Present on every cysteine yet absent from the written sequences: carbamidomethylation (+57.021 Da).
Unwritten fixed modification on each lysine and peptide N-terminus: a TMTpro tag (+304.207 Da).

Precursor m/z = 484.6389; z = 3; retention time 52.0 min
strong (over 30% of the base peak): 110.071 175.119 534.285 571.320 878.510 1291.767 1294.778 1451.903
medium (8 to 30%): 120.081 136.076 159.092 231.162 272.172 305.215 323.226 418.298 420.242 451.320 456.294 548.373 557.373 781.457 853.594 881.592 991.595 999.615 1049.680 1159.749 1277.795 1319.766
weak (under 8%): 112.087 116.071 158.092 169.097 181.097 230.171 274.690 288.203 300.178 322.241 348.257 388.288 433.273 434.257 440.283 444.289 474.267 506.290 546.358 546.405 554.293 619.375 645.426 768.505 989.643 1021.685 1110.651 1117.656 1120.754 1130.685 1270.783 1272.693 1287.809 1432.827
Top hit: RLPPLPAVER - almost certain
PTMs: only the fixed ones
Calculated mass: 1450.8945 Da
Precursor mass error: +0.3 ppm
Share of listed intensity explained: 42%
Bonds covered: 8 of 9
Source protein: Double-stranded RNA-binding protein Staufen homolog 1 (Stau1, Q66HP4)
Order not fixed by the main ion series: V8-E9
Peak assignments:
  175.119 y1
  474.267 y4
  571.320 y5
  781.457 y7
  878.510 y8
  991.595 y9
  231.162 b1 2+
  768.505 b4
  881.592 b5
  1049.680 b7
  1277.795 b9
  158.092 y1-NH3
  554.293 y5-NH3
  557.373 b2-NH3
  546.405 a2
  853.594 a5
  1021.685 a7
  1451.903 precursor
  112.087 imm(R-NH3)
  305.215 cleaved tag

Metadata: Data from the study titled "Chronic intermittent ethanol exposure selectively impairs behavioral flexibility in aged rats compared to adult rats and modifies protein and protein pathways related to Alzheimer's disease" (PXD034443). Sample organism: Rattus norvegicus. Experimental condition: material: hippocampus; time: aged (70 weeks old at start); tmt mix: ethanol gavage and water gavage rats; fraction: 9. For digestion, trypsin was used. The spectra were recorded on Q Exactive HF.